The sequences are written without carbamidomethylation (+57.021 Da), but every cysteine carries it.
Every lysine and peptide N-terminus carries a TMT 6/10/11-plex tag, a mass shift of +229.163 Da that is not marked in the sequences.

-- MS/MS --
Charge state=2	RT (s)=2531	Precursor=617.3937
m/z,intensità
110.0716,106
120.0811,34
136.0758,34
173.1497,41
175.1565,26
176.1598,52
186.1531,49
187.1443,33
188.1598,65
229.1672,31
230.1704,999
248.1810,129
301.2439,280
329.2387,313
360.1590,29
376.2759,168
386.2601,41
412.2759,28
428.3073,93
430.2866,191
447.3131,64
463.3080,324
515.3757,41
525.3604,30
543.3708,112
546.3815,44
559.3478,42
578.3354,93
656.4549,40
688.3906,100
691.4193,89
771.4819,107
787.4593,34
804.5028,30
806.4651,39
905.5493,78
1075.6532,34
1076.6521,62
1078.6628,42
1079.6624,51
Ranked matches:
1. VTIIN[+0.9840]SK (0.99)
Mods: deamidation on N5
Molecular formula: C50[13C]8H102N10[15N]2O16
Explained intensity: 70%
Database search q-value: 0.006
Observed mass: 1232.773 Da
Order not shown by the fragments: none
Peak assignments: 230.1704 (intact tag); 463.3080 (y2); 329.2387 (b1); 301.2439 (a1); 430.2866 (b2); 376.2759 (y1); 543.3708 (b3); 771.4819 (b5); 578.3354 (y3); 691.4193 (y4); 905.5493 (y6); 515.3757 (a3); 656.4549 (b4); 804.5028 (y5); 525.3604 (b3-18); 412.2759 (b2-18)

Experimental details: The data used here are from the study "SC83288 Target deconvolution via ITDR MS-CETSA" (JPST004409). organism=Plasmodium falciparum. Experimental condition: run type: fraction series; material: live cells; treatment: SC83288 dose series and vehicle (DMSO); thermal challenge temperature: 37 °C; TMT channels: 10-point SC83288 concentration range and DMSO; fraction: 8. Proteolytic enzyme: trypsin. Run on Q Exactive, fragmented with HCD.